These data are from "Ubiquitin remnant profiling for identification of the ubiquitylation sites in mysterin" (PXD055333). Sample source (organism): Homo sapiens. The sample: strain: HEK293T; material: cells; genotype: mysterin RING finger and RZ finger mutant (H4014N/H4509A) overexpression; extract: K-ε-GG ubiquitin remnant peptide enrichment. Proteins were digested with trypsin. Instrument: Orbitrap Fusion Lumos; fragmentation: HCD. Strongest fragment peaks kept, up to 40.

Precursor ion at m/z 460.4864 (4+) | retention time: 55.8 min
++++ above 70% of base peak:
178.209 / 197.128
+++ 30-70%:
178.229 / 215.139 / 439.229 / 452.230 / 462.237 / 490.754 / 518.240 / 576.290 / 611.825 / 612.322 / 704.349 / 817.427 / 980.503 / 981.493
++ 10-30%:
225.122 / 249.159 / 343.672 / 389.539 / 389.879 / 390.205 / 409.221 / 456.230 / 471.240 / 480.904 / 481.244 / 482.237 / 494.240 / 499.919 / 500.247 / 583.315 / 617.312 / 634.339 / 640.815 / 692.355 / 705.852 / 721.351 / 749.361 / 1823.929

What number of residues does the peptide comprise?
Length: 14 residues.

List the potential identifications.
EIVSGMK(+114.04)YIQHTYR (99%)

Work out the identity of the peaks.
215.139 [a2]; 225.122 [b2-H2O]; 343.672 [y5-H2O^2]; 409.221 [y6^2]; 439.229 [y3]; 456.230 [p-NH3^4]; 482.237 [y7-NH3^2]; 490.754 [y7^2]; 499.919 [y11^3]; 518.240 [internal SGMK(+114.04)]; 576.290 [y4]; 611.825 [y8^2]; 612.322 [y8^2 13C]; 704.349 [y5]; 705.852 [y10^2]; 749.361 [y11^2]; 817.427 [y6]; 980.503 [y7]